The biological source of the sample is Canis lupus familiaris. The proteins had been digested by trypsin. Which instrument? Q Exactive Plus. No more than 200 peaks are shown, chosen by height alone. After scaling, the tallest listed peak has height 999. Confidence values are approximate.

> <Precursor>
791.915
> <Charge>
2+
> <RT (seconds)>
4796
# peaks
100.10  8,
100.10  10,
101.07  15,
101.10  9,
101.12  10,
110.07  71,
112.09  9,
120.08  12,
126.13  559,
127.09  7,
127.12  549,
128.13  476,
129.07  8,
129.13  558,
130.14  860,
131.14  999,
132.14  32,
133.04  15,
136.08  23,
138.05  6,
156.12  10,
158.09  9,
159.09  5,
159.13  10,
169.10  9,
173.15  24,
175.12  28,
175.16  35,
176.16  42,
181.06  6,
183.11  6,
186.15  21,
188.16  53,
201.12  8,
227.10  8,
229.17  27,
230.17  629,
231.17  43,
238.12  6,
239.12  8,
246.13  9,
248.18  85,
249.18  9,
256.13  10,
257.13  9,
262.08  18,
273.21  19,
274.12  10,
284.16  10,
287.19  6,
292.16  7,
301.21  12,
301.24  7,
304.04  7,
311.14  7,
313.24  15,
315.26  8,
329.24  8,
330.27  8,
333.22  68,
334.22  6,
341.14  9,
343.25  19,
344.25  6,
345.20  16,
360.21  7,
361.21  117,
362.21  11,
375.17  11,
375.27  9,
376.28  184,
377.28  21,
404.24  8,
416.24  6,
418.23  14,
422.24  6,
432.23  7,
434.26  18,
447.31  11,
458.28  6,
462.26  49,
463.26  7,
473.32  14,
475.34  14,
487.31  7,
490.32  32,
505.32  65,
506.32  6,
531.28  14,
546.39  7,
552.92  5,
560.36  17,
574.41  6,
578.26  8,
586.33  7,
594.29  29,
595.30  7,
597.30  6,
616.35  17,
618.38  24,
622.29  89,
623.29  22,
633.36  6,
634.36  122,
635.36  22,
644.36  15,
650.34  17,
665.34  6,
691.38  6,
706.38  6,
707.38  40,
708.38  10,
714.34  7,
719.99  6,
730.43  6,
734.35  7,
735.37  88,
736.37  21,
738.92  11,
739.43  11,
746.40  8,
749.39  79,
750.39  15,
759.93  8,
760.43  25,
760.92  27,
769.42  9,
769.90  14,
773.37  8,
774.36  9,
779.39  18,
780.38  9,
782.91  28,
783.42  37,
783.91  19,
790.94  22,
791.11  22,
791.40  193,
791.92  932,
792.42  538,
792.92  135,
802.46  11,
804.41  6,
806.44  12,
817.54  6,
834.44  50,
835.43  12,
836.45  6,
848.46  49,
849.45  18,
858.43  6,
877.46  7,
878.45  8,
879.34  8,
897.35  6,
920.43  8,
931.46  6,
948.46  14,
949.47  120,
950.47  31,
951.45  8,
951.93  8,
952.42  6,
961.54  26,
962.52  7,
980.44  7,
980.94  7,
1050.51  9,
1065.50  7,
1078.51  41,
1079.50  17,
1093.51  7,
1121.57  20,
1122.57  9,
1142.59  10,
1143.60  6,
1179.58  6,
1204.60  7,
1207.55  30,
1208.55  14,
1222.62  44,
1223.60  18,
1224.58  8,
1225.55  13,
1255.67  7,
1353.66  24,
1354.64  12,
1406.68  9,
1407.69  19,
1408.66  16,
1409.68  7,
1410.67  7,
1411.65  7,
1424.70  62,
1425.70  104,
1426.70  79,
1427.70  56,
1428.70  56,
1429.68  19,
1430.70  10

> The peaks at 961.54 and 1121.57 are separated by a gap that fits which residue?
The gap amounts to 160.03; the matching residue is cysteine (C) with carbamidomethylation at residue mass 160.03.

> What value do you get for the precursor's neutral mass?
1581.815 Da, i.e. (m/z − 1.00728) × 2.

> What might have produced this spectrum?
1. (+229.16)-MTC(+57.02)LVDEEK(+229.16) (99%)

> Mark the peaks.
376.28 = y1, 505.32 = y2, 634.36 = y3, 749.39 = y4, 848.46 = y5, 961.54 = y6, 1121.57 = y7, 1222.62 = y8, 361.21 = b1, 462.26 = b2, 622.29 = b3, 735.37 = b4, 834.44 = b5, 949.47 = b6, 1078.51 = b7, 1207.55 = b8, 487.31 = y2-H2O, 616.35 = y3-H2O, 1204.60 = y8-H2O, 931.46 = b6-H2O, 333.22 = a1, 434.26 = a2, 594.29 = a3, 707.38 = a4, 1050.51 = a7, 782.91 = precursor-H2O²⁺, 791.92 = precursor²⁺, 375.17 = int(TC(+57.02)L), 133.04 = imm C(cam), 230.17 = cleaved tag, 126.13 = reporter ion, 127.12 = reporter ion, 128.13 = reporter ion, 129.13 = reporter ion, 130.14 = reporter ion, 131.14 = reporter ion, 132.14 = reporter ion M+1, 231.17 = cleaved tag M+1, 334.22 = a1 M+1, 362.21 = b1 M+1, 377.28 = y1 M+1, 463.26 = b2 M+1, 506.32 = y2 M+1, 595.30 = a3 M+1, 623.29 = b3 M+1, 635.36 = y3 M+1, 708.38 = a4 M+1, 736.37 = b4 M+1, 750.39 = y4 M+1, 792.42 = precursor²⁺ M+1, 792.92 = precursor²⁺ M+2, 950.47 = b6 M+1, 1079.50 = b7 M+1, 1122.57 = y7 M+1, 1208.55 = b8 M+1

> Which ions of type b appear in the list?
b1, b2, b3, b4, b5, b6, b7 and b8.

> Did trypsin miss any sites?
There are none.

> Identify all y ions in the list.
y1, y2, y3, y4, y5, y6, y7 and y8.